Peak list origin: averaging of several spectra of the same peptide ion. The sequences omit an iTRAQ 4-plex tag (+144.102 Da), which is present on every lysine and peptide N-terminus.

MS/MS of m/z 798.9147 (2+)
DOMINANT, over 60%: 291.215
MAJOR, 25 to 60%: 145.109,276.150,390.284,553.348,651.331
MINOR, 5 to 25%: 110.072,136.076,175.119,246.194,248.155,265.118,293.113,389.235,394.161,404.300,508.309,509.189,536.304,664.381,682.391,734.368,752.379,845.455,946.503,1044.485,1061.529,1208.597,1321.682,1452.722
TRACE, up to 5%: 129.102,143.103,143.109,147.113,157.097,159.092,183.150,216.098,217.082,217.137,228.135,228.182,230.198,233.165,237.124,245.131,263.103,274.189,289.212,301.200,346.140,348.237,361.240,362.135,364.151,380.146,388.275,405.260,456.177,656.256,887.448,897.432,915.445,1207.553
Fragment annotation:
* 136.08 = imm(Y)
* 145.11 = tag ion
* 217.08 = int(DT)
* 237.12 = int(TY-28)
* 248.16 = a1
* 263.10 = int(FD)
* 265.12 = int(TY)
* 274.19 = y1-17
* 276.15 = b1
* 291.22 = y1
* 293.11 = int(YE)
* 346.14 = int(FDT-18)
* 361.24 = a2
* 362.14 = int(DTY-18)
* 364.15 = int(FDT)
* 380.15 = int(DTY)
* 389.24 = b2
* 390.28 = y2
* 394.16 = int(TYE)
* 456.18 = int(YEY)
* 508.31 = a3
* 509.19 = int(DTYE)
* 536.30 = b3
* 553.35 = y3
* 651.33 = b4
* 664.38 = y4-18
* 682.39 = y4
* 734.37 = b5-18
* 752.38 = b5
* 845.46 = y5
* 887.45 = a6
* 897.43 = b6-18
* 915.45 = b6
* 946.50 = y6
* 1044.49 = b7
* 1061.53 = y7
* 1207.55 = b8
* 1208.60 = y8
* 1321.68 = y9
Top hit: MLFDTYEYVK
Confidence in the match: 99%
Competing matches: n/a
Modifications: only the fixed ones
Elemental formula: C70[13C]6H113N13[15N]2O20S
Theoretical neutral mass: 1595.8149 Da
Intensity explained: 86%
Order not shown by the fragments: none

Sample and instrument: The sample was prepared from Plasmodium falciparum. Peptide fragmentation: HCD.